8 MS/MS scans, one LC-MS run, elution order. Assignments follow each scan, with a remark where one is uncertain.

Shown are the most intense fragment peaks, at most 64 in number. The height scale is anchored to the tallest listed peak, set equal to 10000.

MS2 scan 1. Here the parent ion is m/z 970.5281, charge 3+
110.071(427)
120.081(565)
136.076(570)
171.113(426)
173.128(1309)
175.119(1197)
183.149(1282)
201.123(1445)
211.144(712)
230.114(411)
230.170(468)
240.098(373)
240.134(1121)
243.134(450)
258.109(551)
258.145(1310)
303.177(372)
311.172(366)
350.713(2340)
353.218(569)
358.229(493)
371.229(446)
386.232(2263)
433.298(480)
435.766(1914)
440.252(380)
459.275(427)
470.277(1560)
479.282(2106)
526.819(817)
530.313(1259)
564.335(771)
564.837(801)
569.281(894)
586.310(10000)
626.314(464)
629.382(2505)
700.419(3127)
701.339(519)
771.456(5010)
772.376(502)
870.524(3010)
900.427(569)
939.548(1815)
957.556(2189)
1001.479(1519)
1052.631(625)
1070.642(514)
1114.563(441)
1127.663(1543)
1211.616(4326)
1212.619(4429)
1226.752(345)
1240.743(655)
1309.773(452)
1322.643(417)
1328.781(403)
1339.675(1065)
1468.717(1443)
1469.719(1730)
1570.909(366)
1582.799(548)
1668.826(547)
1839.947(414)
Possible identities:
1) (+229.16)-QTAVAAVSLGLSIEQPITQADPWQR picked at isotope +1 (confidence 90%)
Marked peaks:
| m/z | ion |
|---|---|
| 171.113 | internal AV |
| 173.128 | internal SL-CO |
| 175.119 | y1 |
| 183.149 | internal PI-CO |
| 201.123 | internal SL |
| 211.144 | internal PI |
| 230.114 | internal TQ |
| 230.170 | whole tag |
| 240.098 | internal EQ-H2O |
| 240.134 | internal AVS-H2O |
| 243.134 | internal IE |
| 258.109 | internal EQ |
| 258.145 | internal AVS |
| 303.177 | y2 |
| 358.229 | b1 |
| 371.229 | internal AVSL |
| 440.252 | internal QPIT |
| 459.275 | b2 |
| 530.313 | b3 |
| 569.281 | y4-NH3 |
| 586.310 | y4 |
| 626.314 | internal PITQAD |
| 629.382 | b4 |
| 700.419 | b5 |
| 701.339 | y5 |
| 771.456 | b6 |
| 772.376 | y6 |
| 870.524 | b7 |
| 900.427 | y7 |
| 939.548 | b8-H2O |
| 957.556 | b8 |
| 1001.479 | y8 |
| 1052.631 | b9-H2O |
| 1070.642 | b9 |
| 1114.563 | y9 |
| 1127.663 | b10 |
| 1211.616 | y10 |
| 1212.619 | y10 13C |
| 1240.743 | b11 |
| 1309.773 | b12-H2O |
| 1322.643 | y11-NH3 |
| 1339.675 | y11 |
| 1468.717 | y12 |
| 1469.719 | y12 13C |
| 1668.826 | y14 |

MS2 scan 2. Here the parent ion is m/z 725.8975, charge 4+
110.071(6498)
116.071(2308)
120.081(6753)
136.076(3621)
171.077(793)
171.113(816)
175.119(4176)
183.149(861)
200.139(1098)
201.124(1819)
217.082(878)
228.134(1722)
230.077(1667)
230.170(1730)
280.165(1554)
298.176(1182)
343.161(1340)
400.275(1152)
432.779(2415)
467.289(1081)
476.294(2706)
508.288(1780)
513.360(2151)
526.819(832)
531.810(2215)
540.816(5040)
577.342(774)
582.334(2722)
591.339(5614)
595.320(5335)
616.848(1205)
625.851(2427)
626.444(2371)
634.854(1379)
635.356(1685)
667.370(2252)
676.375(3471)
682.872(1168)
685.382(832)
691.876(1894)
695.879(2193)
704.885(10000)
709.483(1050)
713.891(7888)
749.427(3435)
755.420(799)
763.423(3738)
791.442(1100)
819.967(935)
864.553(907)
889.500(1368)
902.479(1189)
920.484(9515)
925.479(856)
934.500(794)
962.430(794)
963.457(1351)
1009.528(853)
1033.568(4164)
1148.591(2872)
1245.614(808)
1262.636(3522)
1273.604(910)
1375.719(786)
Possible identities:
1) (+229.16)-AVILTHSETSTGVINDLET(-18.01)ISGYIR (confidence 75%)
2) (+229.16)-AVILTHSETSTGVINDLE(-18.01)TISGYIR (confidence 15%)
These differ only in where the modification sits.
Taxon: Synechococcus elongatus
Marked peaks for the leading candidate:
| m/z | ion |
|---|---|
| 110.071 | imm(H) |
| 136.076 | imm(Y) |
| 175.119 | y1 |
| 200.139 | internal IN-CO |
| 201.124 | internal IS |
| 217.082 | internal SE |
| 228.134 | internal IN |
| 230.077 | internal ND |
| 230.170 | whole tag |
| 343.161 | internal IND |
| 400.275 | b2 |
| 432.779 | b6 2+ |
| 467.289 | b7-H2O 2+ |
| 476.294 | b7 2+ |
| 508.288 | y4 |
| 513.360 | b3 |
| 531.810 | b8-H2O 2+ |
| 540.816 | b8 2+ |
| 582.334 | b9-H2O 2+ |
| 591.339 | b9 2+ |
| 595.320 | y5 |
| 625.851 | b10-H2O 2+ |
| 626.444 | b4 |
| 634.854 | b10 2+ |
| 635.356 | b10 2+ 13C |
| 676.375 | b11-H2O 2+ |
| 685.382 | b11 2+ |
| 704.885 | b12-H2O 2+ |
| 709.483 | b5-H2O |
| 713.891 | b12 2+ |
| 763.423 | b13 2+ |
| 791.442 | y7 |
| 819.967 | b14 2+ |
| 864.553 | b6 |
| 902.479 | y8-H2O |
| 920.484 | y8 |
| 934.500 | b16 2+ |
| 1033.568 | y9 |
| 1148.591 | y10 |
| 1245.614 | y11-NH3 |
| 1262.636 | y11 |
| 1375.719 | y12 |

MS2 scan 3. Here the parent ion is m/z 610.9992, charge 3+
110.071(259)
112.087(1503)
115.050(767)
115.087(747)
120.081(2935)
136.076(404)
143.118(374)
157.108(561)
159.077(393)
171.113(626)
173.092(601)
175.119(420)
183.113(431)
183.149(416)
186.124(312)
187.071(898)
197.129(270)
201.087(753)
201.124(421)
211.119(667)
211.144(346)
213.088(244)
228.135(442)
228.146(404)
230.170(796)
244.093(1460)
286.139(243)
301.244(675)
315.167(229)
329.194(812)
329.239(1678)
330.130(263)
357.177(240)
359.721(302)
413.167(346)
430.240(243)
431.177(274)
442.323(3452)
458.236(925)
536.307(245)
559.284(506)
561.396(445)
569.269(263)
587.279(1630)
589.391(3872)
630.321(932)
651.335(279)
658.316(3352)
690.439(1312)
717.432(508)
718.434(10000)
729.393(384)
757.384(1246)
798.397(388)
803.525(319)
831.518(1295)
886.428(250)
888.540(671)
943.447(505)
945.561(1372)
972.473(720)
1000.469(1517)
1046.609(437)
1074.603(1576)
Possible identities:
1) (+229.16)-VLFEIGGEVAEET(-18.01)AR (confidence 45%)
Marked peaks:
| m/z | ion |
|---|---|
| 112.087 | imm(R-NH3) |
| 115.050 | internal GG |
| 120.081 | imm(F) |
| 143.118 | internal IG-CO |
| 157.108 | y1-H2O |
| 159.077 | internal GE-CO |
| 171.113 | internal IG |
| 173.092 | internal AE-CO |
| 175.119 | y1 |
| 187.071 | internal GE |
| 201.087 | internal AE |
| 213.088 | internal ET(-18.01) |
| 228.135 | internal IGG |
| 228.146 | y2-H2O |
| 230.170 | whole tag |
| 244.093 | internal GGE |
| 286.139 | internal GEV |
| 301.244 | a1 |
| 329.194 | y3 |
| 329.239 | b1 |
| 330.130 | internal AEE |
| 357.177 | internal EIGG |
| 413.167 | internal AEET(-18.01) |
| 442.323 | b2 |
| 458.236 | y4 |
| 561.396 | a3 |
| 569.269 | y5-H2O |
| 587.279 | y5 |
| 589.391 | b3 |
| 658.316 | y6 |
| 690.439 | a4 |
| 718.434 | b4 |
| 757.384 | y7 |
| 803.525 | a5 |
| 831.518 | b5 |
| 886.428 | y8 |
| 888.540 | b6 |
| 943.447 | y9 |
| 945.561 | b7 |
| 1000.469 | y10 |
| 1046.609 | a8 |
| 1074.603 | b8 |

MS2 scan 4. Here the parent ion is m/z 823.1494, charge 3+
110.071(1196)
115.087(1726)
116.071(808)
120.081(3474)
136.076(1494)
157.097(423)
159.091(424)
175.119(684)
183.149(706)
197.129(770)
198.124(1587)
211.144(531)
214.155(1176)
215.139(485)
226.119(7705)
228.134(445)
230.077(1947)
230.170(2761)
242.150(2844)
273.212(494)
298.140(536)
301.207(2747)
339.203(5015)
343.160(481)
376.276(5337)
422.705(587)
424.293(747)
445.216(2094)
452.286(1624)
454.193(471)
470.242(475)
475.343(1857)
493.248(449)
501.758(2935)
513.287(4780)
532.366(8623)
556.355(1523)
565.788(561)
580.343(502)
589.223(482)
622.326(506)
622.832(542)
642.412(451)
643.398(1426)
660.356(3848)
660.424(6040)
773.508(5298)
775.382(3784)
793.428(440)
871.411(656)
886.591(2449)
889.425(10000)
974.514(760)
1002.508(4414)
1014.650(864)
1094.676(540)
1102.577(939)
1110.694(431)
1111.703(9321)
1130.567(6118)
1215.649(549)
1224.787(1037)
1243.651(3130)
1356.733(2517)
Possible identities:
1) (+229.16)-APDFN(+0.98)NLQILPQLLQGVK(+229.16) (confidence 95%)
Precursor mass error: +0.5 ppm; Taxon: Synechococcus elongatus
Marked peaks:
| m/z | ion |
|---|---|
| 120.081 | imm(F) |
| 157.097 | internal GV |
| 183.149 | internal LP-CO |
| 198.124 | internal PQ-CO |
| 211.144 | internal LP |
| 214.155 | internal LQ-CO |
| 226.119 | internal PQ |
| 228.134 | internal NL |
| 230.077 | internal N(+0.98)N |
| 230.170 | whole tag |
| 242.150 | internal LQ |
| 273.212 | a1 |
| 301.207 | b1 |
| 339.203 | internal LPQ |
| 343.160 | internal N(+0.98)NL |
| 376.276 | y1 |
| 452.286 | internal QILP |
| 475.343 | y2 |
| 513.287 | b3 |
| 532.366 | y3 |
| 556.355 | y8 2+ |
| 580.343 | internal PQLLQ |
| 589.223 | internal PDFN(+0.98)N |
| 642.412 | y4-H2O |
| 643.398 | y4-NH3 |
| 660.356 | b4 |
| 660.424 | y4 |
| 773.508 | y5 |
| 775.382 | b5 |
| 871.411 | b6-H2O |
| 886.591 | y6 |
| 889.425 | b6 |
| 974.514 | a7 |
| 1002.508 | b7 |
| 1014.650 | y7 |
| 1094.676 | y8-NH3 |
| 1102.577 | a8 |
| 1111.703 | y8 |
| 1130.567 | b8 |
| 1215.649 | a9 |
| 1224.787 | y9 |
| 1243.651 | b9 |
| 1356.733 | b10 |

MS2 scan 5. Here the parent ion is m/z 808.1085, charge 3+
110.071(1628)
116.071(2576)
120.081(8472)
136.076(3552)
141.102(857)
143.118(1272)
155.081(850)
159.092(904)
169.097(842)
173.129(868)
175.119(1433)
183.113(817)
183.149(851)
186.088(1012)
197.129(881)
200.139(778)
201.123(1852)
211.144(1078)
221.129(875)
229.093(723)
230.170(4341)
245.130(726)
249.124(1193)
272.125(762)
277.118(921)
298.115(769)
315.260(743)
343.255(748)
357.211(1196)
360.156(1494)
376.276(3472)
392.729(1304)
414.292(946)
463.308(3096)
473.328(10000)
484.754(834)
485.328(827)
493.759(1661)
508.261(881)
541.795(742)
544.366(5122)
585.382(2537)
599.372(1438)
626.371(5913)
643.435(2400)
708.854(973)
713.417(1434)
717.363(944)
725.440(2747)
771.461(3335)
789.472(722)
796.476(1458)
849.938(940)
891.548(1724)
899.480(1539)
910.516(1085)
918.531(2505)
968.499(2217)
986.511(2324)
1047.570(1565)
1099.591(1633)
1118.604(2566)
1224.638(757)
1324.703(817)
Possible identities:
1) (+229.16)-ALANNADSLVN(+0.98)GAANAVYSK(+229.16) (confidence 65%)
2) (+229.16)-ALANNADSLVNGAANAVYSK(+229.16) picked at isotope +1 (confidence 25%)
Marked peaks for the leading candidate:
| m/z | ion |
|---|---|
| 136.076 | imm(Y) |
| 230.170 | whole tag |
| 272.125 | internal VN(+0.98)G |
| 376.276 | y1 |
| 414.292 | b2 |
| 463.308 | y2 |
| 485.328 | b3 |
| 599.372 | b4 |
| 626.371 | y3 |
| 713.417 | b5 |
| 725.440 | y4 |
| 796.476 | y5 |
| 899.480 | b7 |
| 910.516 | y6 |
| 968.499 | b8-H2O |
| 986.511 | b8 |
| 1099.591 | b9 |
| 1224.638 | y10 |

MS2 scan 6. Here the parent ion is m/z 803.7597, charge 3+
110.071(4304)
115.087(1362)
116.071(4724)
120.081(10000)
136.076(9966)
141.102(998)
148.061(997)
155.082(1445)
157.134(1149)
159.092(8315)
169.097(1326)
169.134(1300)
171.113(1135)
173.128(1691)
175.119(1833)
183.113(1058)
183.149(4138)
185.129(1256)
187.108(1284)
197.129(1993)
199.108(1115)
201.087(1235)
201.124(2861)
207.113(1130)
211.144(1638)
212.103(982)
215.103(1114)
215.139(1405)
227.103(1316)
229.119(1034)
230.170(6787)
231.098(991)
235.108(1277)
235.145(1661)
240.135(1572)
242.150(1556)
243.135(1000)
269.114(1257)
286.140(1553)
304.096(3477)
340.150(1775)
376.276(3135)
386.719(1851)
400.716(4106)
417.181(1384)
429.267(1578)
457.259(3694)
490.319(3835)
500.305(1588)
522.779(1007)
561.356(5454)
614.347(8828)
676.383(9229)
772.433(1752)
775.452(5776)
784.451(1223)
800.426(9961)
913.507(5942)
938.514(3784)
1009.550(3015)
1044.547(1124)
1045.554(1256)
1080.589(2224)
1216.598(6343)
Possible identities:
1) (+229.16)-QAANWLMGDIAAYVN(+0.98)ANK(+229.16) (confidence 99%)
Precursor mass error: +0.4 ppm
Marked peaks:
| m/z | ion |
|---|---|
| 136.076 | imm(Y) |
| 157.134 | internal IA-CO |
| 159.092 | imm(W) |
| 185.129 | internal IA |
| 187.108 | internal VN(+0.98)-CO |
| 201.124 | internal DI-CO |
| 207.113 | internal AY-CO |
| 215.103 | internal VN(+0.98) |
| 229.119 | internal DI |
| 230.170 | whole tag |
| 235.108 | internal AY |
| 286.140 | internal GDI |
| 304.096 | internal MGD |
| 376.276 | y1 |
| 417.181 | internal LMGD |
| 429.267 | b2 |
| 490.319 | y2 |
| 500.305 | b3 |
| 561.356 | y3 |
| 614.347 | b4 |
| 676.383 | y4 |
| 772.433 | a5 |
| 775.452 | y5 |
| 800.426 | b5 |
| 913.507 | b6 |
| 938.514 | y6 |
| 1009.550 | y7 |
| 1044.547 | b7 |
| 1045.554 | b7 13C |
| 1080.589 | y8 |
| 1216.598 | b9 |

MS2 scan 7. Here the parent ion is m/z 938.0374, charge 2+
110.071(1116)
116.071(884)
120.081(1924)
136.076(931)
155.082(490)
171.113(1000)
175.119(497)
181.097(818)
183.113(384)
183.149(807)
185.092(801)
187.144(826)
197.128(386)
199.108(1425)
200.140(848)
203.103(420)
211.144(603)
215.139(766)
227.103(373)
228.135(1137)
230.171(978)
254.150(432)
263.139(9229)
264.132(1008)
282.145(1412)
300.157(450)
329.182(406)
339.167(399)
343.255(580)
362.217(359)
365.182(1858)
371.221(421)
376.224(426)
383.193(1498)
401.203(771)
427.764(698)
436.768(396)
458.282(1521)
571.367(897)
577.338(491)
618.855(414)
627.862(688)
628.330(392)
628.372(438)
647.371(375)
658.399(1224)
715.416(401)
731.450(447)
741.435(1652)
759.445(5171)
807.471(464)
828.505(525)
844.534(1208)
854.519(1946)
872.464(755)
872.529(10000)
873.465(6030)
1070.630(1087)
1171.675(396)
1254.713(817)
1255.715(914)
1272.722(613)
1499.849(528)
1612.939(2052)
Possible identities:
1) (+229.16)-IDLSTLPTTTINLPF (confidence 99%)
Precursor mass error: -0.1 ppm
Marked peaks:
| m/z | ion |
|---|---|
| 120.081 | imm(F) |
| 171.113 | internal PT-CO |
| 181.097 | internal PT-H2O |
| 183.149 | internal LP-CO |
| 185.092 | internal TT-H2O |
| 187.144 | internal TL-CO |
| 197.128 | internal TL-H2O |
| 199.108 | internal PT |
| 200.140 | internal IN-CO |
| 203.103 | internal TT |
| 211.144 | internal LP |
| 215.139 | internal TL |
| 228.135 | internal IN |
| 230.171 | whole tag |
| 263.139 | y2 |
| 282.145 | internal PTT-H2O |
| 300.157 | internal PTT |
| 329.182 | internal TIN |
| 343.255 | b1 |
| 376.224 | y3 |
| 401.203 | internal PTTT |
| 458.282 | b2 |
| 571.367 | b3 |
| 628.330 | internal PTTTIN |
| 658.399 | b4 |
| 731.450 | a5 |
| 741.435 | b5-H2O |
| 759.445 | b5 |
| 844.534 | a6 |
| 854.519 | b6-H2O |
| 872.529 | b6 |
| 1070.630 | b8 |
| 1171.675 | b9 |
| 1254.713 | b10-H2O |
| 1255.715 | b10-H2O 13C |
| 1272.722 | b10 |
| 1499.849 | b12 |
| 1612.939 | b13 |

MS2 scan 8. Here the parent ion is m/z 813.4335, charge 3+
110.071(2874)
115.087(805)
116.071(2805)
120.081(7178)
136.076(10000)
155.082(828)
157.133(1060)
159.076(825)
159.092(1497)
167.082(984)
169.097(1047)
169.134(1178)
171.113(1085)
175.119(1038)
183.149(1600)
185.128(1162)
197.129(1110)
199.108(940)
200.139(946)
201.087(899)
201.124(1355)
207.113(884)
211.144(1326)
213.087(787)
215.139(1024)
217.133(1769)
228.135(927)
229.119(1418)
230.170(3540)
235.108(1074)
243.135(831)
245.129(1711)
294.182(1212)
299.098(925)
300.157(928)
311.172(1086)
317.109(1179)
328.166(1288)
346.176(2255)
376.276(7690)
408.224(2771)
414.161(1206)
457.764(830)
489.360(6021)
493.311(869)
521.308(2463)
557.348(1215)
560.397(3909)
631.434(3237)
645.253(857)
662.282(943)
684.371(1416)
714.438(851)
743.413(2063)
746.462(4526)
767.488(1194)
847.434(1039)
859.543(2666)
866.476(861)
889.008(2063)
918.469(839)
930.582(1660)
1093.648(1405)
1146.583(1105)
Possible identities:
1) DSNPFTPPVNLYYALDAALK(+229.16) (confidence 99%)
Precursor mass error: +2.2 ppm; Taxon: Synechococcus elongatus
Marked peaks:
| m/z | ion |
|---|---|
| 120.081 | imm(F) |
| 136.076 | imm(Y) |
| 157.133 | internal AL-CO |
| 169.134 | internal PV-CO |
| 171.113 | internal TP-CO |
| 185.128 | internal AL |
| 197.129 | internal PV |
| 199.108 | internal TP |
| 200.139 | internal NL-CO |
| 201.124 | internal LD-CO |
| 207.113 | internal YA-CO |
| 217.133 | internal PF-CO |
| 228.135 | internal NL |
| 229.119 | internal LD |
| 230.170 | whole tag |
| 235.108 | internal YA |
| 245.129 | internal PF |
| 294.182 | internal PPV |
| 299.098 | b3-H2O |
| 300.157 | internal ALD |
| 311.172 | internal PVN |
| 317.109 | b3 |
| 328.166 | internal PFT-H2O |
| 346.176 | internal PFT |
| 376.276 | y1 |
| 408.224 | internal PPVN |
| 414.161 | b4 |
| 489.360 | y2 |
| 521.308 | internal PPVNL |
| 560.397 | y3 |
| 631.434 | y4 |
| 645.253 | b6-NH3 |
| 662.282 | b6 |
| 684.371 | internal PPVNLY |
| 746.462 | y5 |
| 859.543 | y6 |
| 889.008 | y14 2+ |
| 930.582 | y7 |
| 1093.648 | y8 |

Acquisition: The specimen is from Synechococcus elongatus PCC 7942 = FACHB-805. Recorded for this sample: strain: PCC 7942; time: dawn; extract: insoluble pellet fraction. Proteolysis was carried out with trypsin. The measurements used Orbitrap Fusion Lumos as the mass spectrometer and HCD for fragmentation.